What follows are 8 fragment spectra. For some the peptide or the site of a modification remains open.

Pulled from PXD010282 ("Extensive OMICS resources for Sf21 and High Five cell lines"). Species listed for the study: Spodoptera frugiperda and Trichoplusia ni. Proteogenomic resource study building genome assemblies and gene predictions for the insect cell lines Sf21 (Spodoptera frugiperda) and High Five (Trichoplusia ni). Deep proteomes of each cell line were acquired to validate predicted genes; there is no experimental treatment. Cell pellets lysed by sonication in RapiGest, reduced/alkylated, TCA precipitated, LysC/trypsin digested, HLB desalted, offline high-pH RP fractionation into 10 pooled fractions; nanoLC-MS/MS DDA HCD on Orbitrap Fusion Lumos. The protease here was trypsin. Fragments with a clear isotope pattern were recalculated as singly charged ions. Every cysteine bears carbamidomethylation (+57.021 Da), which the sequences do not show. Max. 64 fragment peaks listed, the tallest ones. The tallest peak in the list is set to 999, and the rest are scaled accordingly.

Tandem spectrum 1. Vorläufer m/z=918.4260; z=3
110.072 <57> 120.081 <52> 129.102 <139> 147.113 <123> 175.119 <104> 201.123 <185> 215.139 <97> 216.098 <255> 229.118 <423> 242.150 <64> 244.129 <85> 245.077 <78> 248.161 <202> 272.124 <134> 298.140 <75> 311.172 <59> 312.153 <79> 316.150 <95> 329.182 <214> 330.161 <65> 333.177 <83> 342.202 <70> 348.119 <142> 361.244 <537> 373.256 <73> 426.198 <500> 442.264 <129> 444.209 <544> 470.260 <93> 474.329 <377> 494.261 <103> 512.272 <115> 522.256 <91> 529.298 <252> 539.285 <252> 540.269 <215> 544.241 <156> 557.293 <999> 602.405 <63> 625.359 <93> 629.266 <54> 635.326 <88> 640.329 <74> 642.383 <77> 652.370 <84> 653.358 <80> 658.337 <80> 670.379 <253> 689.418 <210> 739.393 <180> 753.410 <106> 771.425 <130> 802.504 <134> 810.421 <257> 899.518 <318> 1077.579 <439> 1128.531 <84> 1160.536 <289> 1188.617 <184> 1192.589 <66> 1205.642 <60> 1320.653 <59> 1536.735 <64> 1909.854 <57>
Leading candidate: DGVEDLTLDEETDDQPAVAHNDVVR as its M+1 isotope
Chance of being right: 90%
Formula: C113H178N32O48
Order not shown by the fragments: D1-V3, E4-L8, D9-E11, T12-D13, P16-V18, H20-D22
Annotated peaks:
  110.072 H immonium
  175.119 y1
  244.129 a3
  272.124 b3
  373.256 y3
  539.285 y10++
  739.393 y6
  810.421 y7
  1077.579 y10
  1188.617 y11-NH3
  1205.642 y11
  1320.653 y12
  1536.735 y14
  1909.854 y17

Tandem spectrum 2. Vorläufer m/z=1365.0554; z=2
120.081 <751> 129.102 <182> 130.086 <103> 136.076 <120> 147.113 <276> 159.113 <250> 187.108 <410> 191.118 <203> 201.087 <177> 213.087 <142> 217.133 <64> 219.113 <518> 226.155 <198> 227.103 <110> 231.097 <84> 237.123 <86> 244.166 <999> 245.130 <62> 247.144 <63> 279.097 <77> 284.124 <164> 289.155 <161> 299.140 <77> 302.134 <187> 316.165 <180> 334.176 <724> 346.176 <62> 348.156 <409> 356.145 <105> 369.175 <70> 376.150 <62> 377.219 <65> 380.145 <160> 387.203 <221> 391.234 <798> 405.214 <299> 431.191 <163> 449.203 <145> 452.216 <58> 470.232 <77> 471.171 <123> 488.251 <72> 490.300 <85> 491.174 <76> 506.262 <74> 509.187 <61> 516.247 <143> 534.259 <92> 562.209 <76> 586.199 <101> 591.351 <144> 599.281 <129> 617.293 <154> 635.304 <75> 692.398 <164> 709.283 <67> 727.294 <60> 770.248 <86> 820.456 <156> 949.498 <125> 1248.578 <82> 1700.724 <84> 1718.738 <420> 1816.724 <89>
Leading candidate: SVFAETYDPEEDDS[Phospho]DEGATTVFPK
Chance of being right: 95%
Formula: C115H166N25O50P
Protein: cAMP-dependent protein kinase type II regulatory subunit (LOC118266314, A0A2H1V1E6)
Order not shown by the fragments: S1-V2, Y7-D8, P9-D15, G17-A18
Annotated peaks:
  120.081 F immonium
  129.102 y1-H2O
  130.086 y1-NH3
  136.076 Y immonium
  147.113 y1
  159.113 a2
  187.108 b2
  191.118 int(FA-CO)
  201.087 int(AE)
  213.087 int(DP)
  217.133 int(FP-CO)
  219.113 int(FA)
  226.155 y2-H2O
  227.103 int(PE)
  231.097 int(ET)
  244.166 y2
  245.130 int(FP)
  247.144 int(VF)
  279.097 int(YD)
  284.124 int(AET-H2O)
  302.134 int(AET)
  316.165 b3-H2O
  334.176 b3
  348.156 int(FAE)
  356.145 int(PEE)
  376.150 int(YDP)
  377.219 a4
  380.145 int(TYD)
  387.203 b4-H2O
  391.234 y3
  405.214 b4
  449.203 int(FAET)
  471.171 int(DPEE)
  490.300 y4
  506.262 a5
  509.187 int(ETYD)
  516.247 b5-H2O
  534.259 b5
  586.199 int(PEEDD)
  591.351 y5
  617.293 b6-H2O
  635.304 b6
  692.398 y6
  820.456 y8
  949.498 y9
  1248.578 y12-H3PO4
  1718.738 y16-H3PO4
  1816.724 y16

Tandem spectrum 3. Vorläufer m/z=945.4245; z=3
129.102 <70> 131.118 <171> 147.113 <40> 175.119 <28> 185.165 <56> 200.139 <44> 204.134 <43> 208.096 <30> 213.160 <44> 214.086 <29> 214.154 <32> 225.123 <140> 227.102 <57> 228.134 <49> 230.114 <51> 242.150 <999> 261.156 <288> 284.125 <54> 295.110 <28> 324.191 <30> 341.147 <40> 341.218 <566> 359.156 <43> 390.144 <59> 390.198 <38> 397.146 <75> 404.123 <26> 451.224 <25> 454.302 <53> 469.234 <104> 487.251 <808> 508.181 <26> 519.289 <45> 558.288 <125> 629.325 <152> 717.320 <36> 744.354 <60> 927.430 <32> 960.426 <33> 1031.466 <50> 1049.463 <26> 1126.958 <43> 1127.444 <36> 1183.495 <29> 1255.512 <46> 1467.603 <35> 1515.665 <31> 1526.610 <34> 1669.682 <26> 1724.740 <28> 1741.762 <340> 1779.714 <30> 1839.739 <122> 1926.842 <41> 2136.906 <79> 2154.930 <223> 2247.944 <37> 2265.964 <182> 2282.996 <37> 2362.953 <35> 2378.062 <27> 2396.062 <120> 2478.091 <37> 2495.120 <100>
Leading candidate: IQVLQGGNGQPESGRDS[Phospho]ASEDAAPEGGK
Chance of being right: 85%
Could also be: IQVLQGGNGQPES[Phospho]GRDSASEDAAPEGGK (confidence 10%)
Formula: C111H181N36O49P
Protein: Protein CDV3 homolog (LOC118279945, A0A2H1W611)
Order not shown by the fragments: I1-Q2, G6-Q10, P11-S13, G14-S17, S19-E20
Annotated peaks for the leading candidate:
  129.102 y1-H2O
  147.113 y1
  185.165 int(VL-CO)
  200.139 int(QV-CO)
  204.134 y2
  213.160 int(VL)
  214.154 a2
  225.123 b2-NH3
  227.102 int(PE)
  228.134 int(QV)
  242.150 b2
  261.156 y3
  284.125 int(PEG)
  324.191 b3-NH3
  341.147 int(PEGG)
  341.218 b3
  390.198 y4
  454.302 b4
  487.251 y5
  558.288 y6
  629.325 y7
  744.354 y8
  960.426 y10
  1031.466 y11
  1049.463 y22-H3PO4++
  1126.958 y23++
  1515.665 y16-H3PO4
  1526.610 y15
  1741.762 y18-H3PO4
  1839.739 y18
  1926.842 y20-H3PO4
  2154.930 y23-H3PO4
  2282.996 y24-H3PO4
  2362.953 y24-H2O
  2396.062 y25-H3PO4
  2495.120 y26-H3PO4

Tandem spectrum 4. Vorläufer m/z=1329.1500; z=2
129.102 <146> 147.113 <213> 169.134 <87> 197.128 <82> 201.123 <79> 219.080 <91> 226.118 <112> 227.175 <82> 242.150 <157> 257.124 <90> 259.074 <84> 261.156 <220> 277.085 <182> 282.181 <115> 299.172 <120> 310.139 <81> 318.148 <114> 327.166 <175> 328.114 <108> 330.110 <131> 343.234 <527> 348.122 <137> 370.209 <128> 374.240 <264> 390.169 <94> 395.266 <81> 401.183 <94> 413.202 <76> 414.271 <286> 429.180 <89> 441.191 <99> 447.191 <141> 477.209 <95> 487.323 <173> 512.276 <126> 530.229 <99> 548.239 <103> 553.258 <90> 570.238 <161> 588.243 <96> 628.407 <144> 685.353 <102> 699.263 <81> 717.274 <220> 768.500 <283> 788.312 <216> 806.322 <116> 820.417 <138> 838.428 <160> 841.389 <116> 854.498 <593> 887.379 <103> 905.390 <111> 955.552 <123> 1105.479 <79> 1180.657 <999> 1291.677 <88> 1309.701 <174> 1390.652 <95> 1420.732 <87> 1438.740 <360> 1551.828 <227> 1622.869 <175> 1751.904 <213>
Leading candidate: EESLEM[Oxidation]AVEAIEEPQTPETLAPVK as its M+1 isotope
Chance of being right: 99%
Formula: C114H186N26O44S
Order not shown by the fragments: E1-A7, P14-Q15, P17-E18, T19-L20, P22-V23
Annotated peaks:
  129.102 y1-H2O
  147.113 y1
  169.134 int(PV-CO)
  197.128 int(PV)
  201.123 int(SL)
  219.080 int(M[Oxidation]A)
  226.118 int(PQ)
  259.074 int(EM[Oxidation]-H2O)
  277.085 int(EM[Oxidation])
  282.181 int(LAP)
  318.148 int(M[Oxidation]AV)
  327.166 int(PQT)
  328.114 b3-H2O
  330.110 int(EM[Oxidation]A-H2O)
  343.234 y3
  348.122 int(EM[Oxidation]A)
  390.169 int(LEM[Oxidation])
  414.271 y4
  447.191 int(EM[Oxidation]AV)
  553.258 int(PQTPE)
  570.238 b5-H2O
  628.407 y6
  717.274 b6-H2O
  788.312 b7-H2O
  806.322 b7
  841.389 b8-CH4SO
  854.498 y8
  887.379 b8-H2O
  905.390 b8
  955.552 y9
  1105.479 b10
  1180.657 y11
  1291.677 y12-H2O
  1309.701 y12
  1420.732 y13-H2O
  1438.740 y13
  1551.828 y14
  1622.869 y15
  1751.904 y16

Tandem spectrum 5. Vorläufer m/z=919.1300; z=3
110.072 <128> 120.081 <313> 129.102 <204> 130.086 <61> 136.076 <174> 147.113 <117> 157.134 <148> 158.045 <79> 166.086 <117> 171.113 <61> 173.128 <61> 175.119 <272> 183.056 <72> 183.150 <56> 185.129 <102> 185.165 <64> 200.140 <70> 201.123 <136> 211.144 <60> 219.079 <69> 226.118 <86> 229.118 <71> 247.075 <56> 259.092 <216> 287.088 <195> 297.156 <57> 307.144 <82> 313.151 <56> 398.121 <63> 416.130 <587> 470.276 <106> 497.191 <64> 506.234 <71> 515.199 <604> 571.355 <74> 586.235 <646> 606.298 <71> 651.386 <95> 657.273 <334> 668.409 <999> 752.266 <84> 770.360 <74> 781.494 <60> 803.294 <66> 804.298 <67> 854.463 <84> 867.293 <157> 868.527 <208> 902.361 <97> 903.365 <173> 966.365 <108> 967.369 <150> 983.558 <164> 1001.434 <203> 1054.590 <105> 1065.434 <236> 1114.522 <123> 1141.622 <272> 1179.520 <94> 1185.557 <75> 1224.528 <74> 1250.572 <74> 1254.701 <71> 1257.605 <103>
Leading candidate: DMDNSGPPFKPSQVLSADSLPPSVLR as its M+1 isotope
Chance of being right: 85%
Formula: C120H192N32O40S
Order not shown by the fragments: D1-M2, D3-V14, P22-L25
Annotated peaks:
  120.081 F immonium
  175.119 y1
  219.079 a2
  247.075 b2
  313.151 int(PSQ)
  470.276 int(PPFK)
  571.355 y5
  651.386 y6-NH3
  668.409 y6
  781.494 y7
  868.527 y8
  983.558 y9
  1054.590 y10
  1141.622 y11
  1254.701 y12

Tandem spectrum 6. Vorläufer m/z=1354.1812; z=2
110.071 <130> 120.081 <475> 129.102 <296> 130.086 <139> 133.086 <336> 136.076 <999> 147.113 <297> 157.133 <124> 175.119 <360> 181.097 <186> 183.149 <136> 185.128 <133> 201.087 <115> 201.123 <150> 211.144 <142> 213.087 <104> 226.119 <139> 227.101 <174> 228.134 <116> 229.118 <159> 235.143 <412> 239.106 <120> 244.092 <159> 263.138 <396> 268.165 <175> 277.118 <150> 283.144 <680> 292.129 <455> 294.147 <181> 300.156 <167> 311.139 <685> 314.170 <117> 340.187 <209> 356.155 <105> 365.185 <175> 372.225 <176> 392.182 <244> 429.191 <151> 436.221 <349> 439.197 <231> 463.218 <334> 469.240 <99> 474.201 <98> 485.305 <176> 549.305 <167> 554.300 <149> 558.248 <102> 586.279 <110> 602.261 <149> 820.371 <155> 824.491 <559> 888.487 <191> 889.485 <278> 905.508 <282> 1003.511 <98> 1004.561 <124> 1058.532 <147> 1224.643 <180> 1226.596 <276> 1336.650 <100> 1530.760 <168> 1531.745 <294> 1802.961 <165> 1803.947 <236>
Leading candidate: YFYQFSTNGPLVDAVDPEIIAAM[Oxidation]K as its M+2 isotope
Chance of being right: 50%
Could also be: YFYQFSTN[Deamidated]GPLVDAVDPEIIAAM[Oxidation]K as its M+1 isotope (confidence 35%)
Annotated peaks for the leading candidate:
  120.081 F immonium
  129.102 y1-H2O
  130.086 y1-NH3
  136.076 Y immonium
  147.113 y1
  268.165 int(GPL)
  277.118 y2-NH3
  283.144 a2
  294.147 y2
  311.139 b2
  340.187 int(PEI)
  365.185 y3
  372.225 y4-CH4SO
  436.221 y4
  439.197 int(FYQ)
  474.201 b3
  485.305 y5-CH4SO
  549.305 y5
  602.261 b4
  824.491 y8-CH4SO
  888.487 y8
  889.485 y8 13C
  1003.511 y9
  1224.643 y12-CH4SO

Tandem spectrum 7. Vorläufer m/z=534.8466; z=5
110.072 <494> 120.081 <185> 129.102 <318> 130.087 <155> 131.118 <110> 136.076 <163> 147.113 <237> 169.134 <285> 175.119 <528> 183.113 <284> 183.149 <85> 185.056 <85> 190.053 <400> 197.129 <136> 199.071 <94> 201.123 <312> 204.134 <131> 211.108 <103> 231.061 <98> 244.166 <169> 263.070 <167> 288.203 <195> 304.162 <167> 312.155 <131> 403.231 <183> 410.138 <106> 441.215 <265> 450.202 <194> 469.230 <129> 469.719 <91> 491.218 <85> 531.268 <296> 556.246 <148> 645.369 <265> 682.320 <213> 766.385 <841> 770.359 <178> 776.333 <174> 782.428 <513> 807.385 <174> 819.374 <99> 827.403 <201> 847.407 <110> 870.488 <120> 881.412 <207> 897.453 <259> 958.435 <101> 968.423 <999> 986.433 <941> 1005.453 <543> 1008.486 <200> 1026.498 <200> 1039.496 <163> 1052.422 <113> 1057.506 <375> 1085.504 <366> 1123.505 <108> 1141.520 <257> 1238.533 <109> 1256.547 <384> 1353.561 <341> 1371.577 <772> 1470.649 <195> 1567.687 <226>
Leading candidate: EVGN[Deamidated]HLHESVPVDDDEDHNKVER
Chance of being right: 90%
Formula: C110H168N34O44
Order not shown by the fragments: E1-V10, N19-K20
Annotated peaks:
  110.072 H immonium
  169.134 int(VP-CO)
  175.119 y1
  197.129 int(VP)
  201.123 a2
  211.108 b2-H2O
  231.061 int(DD)
  304.162 y2
  312.155 int(PVD)
  403.231 y3
  450.202 b8-H2O++
  645.369 y5
  770.359 b7-H2O
  782.428 y6
  897.453 y7
  986.433 b9-H2O
  1008.486 y8-H2O
  1026.498 y8
  1085.504 b10-H2O
  1123.505 y9-H2O
  1141.520 y9
  1238.533 y10-H2O
  1256.547 y10
  1353.561 y11-H2O
  1371.577 y11
  1470.649 y12
  1567.687 y13

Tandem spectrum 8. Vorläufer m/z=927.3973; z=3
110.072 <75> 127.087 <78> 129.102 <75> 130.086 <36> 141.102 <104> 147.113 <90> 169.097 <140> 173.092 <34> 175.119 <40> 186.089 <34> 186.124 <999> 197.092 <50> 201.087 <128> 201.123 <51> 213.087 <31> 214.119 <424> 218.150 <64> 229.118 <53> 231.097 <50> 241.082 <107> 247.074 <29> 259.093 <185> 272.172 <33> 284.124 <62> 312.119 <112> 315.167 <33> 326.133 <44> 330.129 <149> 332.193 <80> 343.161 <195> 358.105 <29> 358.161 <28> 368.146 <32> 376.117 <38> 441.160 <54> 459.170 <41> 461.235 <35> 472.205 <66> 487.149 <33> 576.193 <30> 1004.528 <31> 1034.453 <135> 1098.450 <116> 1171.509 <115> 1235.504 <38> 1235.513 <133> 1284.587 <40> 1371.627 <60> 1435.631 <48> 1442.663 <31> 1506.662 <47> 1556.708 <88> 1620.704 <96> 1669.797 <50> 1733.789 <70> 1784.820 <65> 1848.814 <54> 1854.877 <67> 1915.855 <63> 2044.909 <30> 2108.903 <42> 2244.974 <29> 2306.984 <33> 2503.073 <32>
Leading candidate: NVEEAEEMDINASLHGNW[Dioxidation]TM[Oxidation]ENAK
Chance of being right: 85%
Formula: C113H174N32O46S2
Order not shown by the fragments: N1-V2, A5-E6, E7-M8, S13-L14, G16-M20
Annotated peaks:
  110.072 H immonium
  129.102 y1-H2O
  130.086 y1-NH3
  147.113 y1
  173.092 int(EA-CO)
  186.124 a2
  197.092 b2-NH3
  201.087 int(EA)
  201.123 y2-NH3
  214.119 b2
  218.150 y2
  229.118 int(VE)
  231.097 int(EE-CO)
  241.082 int(EE-H2O)
  247.074 int(MD)
  259.093 int(EE)
  312.119 int(EEA-H2O)
  315.167 a3
  326.133 b3-NH3
  330.129 int(EEA)
  332.193 y3
  343.161 b3
  358.105 int(EMD-H2O)
  358.161 int(VEE)
  376.117 int(EMD)
  459.170 int(EEAE)
  461.235 y4
  472.205 b4
  1034.453 y9-CH4SO
  1098.450 y9
  1171.509 y10-CH4SO
  1235.513 y10
  1371.627 y12-CH4SO
  1435.631 y12
  1442.663 y13-CH4SO
  1506.662 y13
  1556.708 y14-CH4SO
  1620.704 y14
  1669.797 y15-CH4SO
  1733.789 y15
  1784.820 y16-CH4SO
  1848.814 y16
  1915.855 y17-CH4SO
  2044.909 y18-CH4SO
  2108.903 y18
  2244.974 y20-CH4SO
  2503.073 y22-CH4SO